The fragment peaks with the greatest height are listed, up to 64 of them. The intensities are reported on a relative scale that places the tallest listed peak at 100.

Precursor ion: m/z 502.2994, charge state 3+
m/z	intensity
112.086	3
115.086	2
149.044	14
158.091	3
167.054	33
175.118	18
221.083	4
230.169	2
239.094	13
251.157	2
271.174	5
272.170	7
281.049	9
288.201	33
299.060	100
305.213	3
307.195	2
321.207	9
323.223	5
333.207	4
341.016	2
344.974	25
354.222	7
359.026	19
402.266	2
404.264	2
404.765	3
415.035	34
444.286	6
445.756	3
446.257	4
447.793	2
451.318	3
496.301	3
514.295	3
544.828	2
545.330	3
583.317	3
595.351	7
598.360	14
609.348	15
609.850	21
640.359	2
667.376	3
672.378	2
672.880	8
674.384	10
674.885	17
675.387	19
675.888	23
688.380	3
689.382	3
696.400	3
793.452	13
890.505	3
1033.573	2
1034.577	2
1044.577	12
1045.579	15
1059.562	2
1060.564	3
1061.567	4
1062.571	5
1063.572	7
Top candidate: [TMTpro]-RPGPPLS[Dehydrated]PEIR
Confidence: 90%
Formula: C62[13C]7H114N18[15N]2O17
Calculated mass: 1503.8846 Da
Error: -5.5 ppm
Intensity explained: 29%
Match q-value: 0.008
Measured neutral mass: 1503.876 Da
Residues the ladder does not order: P2-G3
Identified fragments: {"288.201": "y2", "609.850": "b9^2 13C", "175.118": "y1", "1045.579": "y10 13C", "609.348": "b9^2", "598.360": "b3-NH3", "793.452": "y7", "1044.577": "y10", "271.174": "y2-NH3", "446.257": "y8^2 13C", "890.505": "y8", "305.213": "whole tag", "445.756": "y8^2", "496.301": "b7^2", "112.086": "imm(R-NH3)", "158.091": "y1-NH3", "514.295": "y4", "583.317": "y5", "696.400": "y6", "544.828": "b8^2"}

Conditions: Cleaved with trypsin. These are HCD spectra.